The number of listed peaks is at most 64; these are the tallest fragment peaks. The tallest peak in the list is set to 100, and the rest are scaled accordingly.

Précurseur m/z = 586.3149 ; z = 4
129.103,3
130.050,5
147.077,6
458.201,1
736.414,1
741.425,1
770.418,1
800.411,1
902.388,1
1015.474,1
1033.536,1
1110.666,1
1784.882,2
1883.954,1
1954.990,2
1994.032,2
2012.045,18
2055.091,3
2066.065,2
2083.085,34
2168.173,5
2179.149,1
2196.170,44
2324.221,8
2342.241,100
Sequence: KVLERDQKLSELDDRADALQ
Confidence: high
Modified residues: none
Molecular formula: C98H168N30O36
Backbone bonds with an ion: 5 of 19
Order not shown by the fragments: K1-D6, Q7-L9, S10-D17
Fragment annotation:
130.05: y1-NH3
147.08: y1
458.20: internal-DDRA
741.43: b6
1033.54: b18-NH3++
1110.67: b9
1994.03: b17-H2O
2012.05: b17
2055.09: a18
2066.07: b18-NH3
2083.09: b18
2168.17: a19
2179.15: b19-NH3
2196.17: b19
2342.24: parent

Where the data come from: The sample was taken from Homo sapiens. Sample details: run type: fraction series; strain: SK-N-MC expressing HLA-A*02:01; material: cells; health: Ewing sarcoma; treatment: untreated; extract: HLA class I peptides (bb7.2 immunoprecipitation); fraction: 8. Take into account that no protease digestion was applied to these peptides. Note that the instrument was Orbitrap Fusion.